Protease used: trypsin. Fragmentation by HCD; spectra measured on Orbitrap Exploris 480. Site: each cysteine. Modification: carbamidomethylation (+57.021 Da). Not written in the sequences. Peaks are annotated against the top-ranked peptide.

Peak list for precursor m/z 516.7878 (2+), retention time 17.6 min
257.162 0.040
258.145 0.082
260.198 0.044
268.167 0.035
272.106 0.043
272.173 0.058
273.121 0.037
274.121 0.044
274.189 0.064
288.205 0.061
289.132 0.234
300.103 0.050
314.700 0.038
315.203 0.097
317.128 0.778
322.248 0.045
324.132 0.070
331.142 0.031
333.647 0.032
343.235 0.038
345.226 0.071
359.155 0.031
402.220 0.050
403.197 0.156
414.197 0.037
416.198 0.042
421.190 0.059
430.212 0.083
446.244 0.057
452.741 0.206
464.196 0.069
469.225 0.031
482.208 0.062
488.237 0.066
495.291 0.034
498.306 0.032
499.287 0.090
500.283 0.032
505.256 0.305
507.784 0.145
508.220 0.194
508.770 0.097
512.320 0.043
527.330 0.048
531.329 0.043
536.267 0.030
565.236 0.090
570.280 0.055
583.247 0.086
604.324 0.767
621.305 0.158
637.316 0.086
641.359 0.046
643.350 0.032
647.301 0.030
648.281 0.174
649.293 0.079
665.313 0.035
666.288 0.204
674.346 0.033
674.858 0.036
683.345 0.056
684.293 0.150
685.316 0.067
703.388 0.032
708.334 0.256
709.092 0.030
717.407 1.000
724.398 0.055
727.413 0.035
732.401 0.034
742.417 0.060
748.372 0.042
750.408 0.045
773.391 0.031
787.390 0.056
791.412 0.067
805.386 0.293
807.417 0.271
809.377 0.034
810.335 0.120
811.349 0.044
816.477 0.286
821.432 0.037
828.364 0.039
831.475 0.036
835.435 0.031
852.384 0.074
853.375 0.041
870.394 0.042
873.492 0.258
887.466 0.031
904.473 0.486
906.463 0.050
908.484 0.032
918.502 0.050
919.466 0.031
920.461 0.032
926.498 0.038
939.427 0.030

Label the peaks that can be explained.
536.267  y4
637.316  y5 +T
750.408  y6 +L
807.417  y7 +G
904.473  y8 +P
452.741  y8(2+)
727.413  b7
289.132  y2-17
732.401  y6-18
507.784  prec-18(2+)

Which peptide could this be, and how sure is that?
KPGLTMVMR [very high]
Probably mixed in: CGVIVCGIR (2+, m/z 517.27): y2 288.205, b3 317.128, y3 345.226, b4 430.212, y4 505.256, y5 604.324, y6 717.407, y7 816.477, y8 873.492